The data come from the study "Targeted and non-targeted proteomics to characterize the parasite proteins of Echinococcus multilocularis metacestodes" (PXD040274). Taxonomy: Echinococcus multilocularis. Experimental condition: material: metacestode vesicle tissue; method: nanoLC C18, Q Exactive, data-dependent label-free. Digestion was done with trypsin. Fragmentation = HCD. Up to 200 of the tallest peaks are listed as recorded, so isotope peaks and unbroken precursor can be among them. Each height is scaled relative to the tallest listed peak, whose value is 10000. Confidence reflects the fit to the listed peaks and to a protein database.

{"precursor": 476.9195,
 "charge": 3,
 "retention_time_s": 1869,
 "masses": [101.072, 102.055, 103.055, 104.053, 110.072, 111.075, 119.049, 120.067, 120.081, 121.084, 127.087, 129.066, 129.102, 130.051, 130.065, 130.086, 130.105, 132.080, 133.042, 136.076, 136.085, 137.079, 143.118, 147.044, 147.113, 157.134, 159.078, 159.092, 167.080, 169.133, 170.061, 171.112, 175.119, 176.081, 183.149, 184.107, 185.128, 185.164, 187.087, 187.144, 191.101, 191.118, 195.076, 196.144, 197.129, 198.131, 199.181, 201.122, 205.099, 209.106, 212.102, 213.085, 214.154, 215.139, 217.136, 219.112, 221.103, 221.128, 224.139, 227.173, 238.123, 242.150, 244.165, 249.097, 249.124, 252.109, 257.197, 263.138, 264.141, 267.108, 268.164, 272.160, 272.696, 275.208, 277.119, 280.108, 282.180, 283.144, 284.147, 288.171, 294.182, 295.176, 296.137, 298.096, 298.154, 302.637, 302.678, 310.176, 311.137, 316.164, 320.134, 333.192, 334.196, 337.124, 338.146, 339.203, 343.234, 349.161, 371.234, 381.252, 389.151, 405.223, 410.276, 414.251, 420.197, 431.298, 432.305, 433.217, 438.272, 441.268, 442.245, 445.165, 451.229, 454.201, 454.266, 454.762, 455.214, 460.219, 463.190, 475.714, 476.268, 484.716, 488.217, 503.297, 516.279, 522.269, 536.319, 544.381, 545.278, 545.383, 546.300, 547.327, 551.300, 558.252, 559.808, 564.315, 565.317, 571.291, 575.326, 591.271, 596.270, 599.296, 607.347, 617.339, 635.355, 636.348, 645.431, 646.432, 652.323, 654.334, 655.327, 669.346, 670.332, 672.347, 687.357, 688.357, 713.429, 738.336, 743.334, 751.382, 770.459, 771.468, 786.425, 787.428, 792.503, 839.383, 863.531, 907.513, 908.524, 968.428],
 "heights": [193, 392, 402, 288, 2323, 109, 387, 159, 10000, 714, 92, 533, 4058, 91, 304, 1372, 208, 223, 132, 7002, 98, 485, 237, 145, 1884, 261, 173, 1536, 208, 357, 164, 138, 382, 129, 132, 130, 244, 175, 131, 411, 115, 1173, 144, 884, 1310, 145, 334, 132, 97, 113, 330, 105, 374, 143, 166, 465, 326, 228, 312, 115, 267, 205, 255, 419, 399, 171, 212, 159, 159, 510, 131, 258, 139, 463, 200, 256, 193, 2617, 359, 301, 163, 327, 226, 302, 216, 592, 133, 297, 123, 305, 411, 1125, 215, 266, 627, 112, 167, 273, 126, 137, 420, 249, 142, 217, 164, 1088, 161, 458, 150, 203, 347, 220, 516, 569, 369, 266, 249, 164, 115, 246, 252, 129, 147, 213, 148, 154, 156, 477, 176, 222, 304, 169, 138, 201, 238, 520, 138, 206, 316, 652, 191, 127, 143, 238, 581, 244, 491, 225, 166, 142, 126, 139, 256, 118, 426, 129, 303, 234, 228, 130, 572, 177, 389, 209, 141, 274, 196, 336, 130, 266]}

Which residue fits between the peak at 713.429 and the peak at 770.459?
The peaks are 57.030 apart, matching glycine (G) with residue mass 57.021.

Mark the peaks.
147.113 = y1 +K, 333.192 = y2 +W, 503.297 = y4 +AV, 713.429 = y6 +PL, 770.459 = y7 +G, 907.513 = y8 +H, 559.808 = y10++ +PN, 311.137 = b2 +YF, 129.102 = y1-H2O, 130.086 = y1-NH3, 316.164 = y2-NH3, 414.251 = y3-H2O, 551.300 = y10-NH3++, 455.214 = b8-NH3++, 283.144 = a2, 143.118 = int. AV-CO, 157.134 = int. LA-CO, 171.112 = int. AV, 184.107 = int. PN-CO, 185.128 = int. LA, 212.102 = int. PN, 252.109 = int. NH, 268.164 = int. GPL, 282.180 = int. PLA, 339.203 = int. GPLA, 349.161 = int. PNH, 381.252 = int. PLAV, 405.223 = int. HGPL, 110.072 = Imm-H, 120.081 = Imm-F, 136.076 = Imm-Y, 159.092 = Imm-W, 111.075 = Imm-H isotope, 121.084 = Imm-F isotope, 137.079 = Imm-Y isotope, 284.147 = a2 isotope, 334.196 = y2 isotope, 771.468 = y7 isotope, 908.524 = y8 isotope

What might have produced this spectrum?
YFPNHGPLAVWK
Posterior probability: 99%
Further peaks fit a co-eluting peptide: EHALLAFTLGVKK (3+, m/z 476.29): 267.108 = b2, 275.208 = y2, 338.146 = b3, 431.298 = y4, 451.229 = b4, 544.381 = y5, 564.315 = b5, 635.355 = b6, 645.431 = y6, 863.531 = y8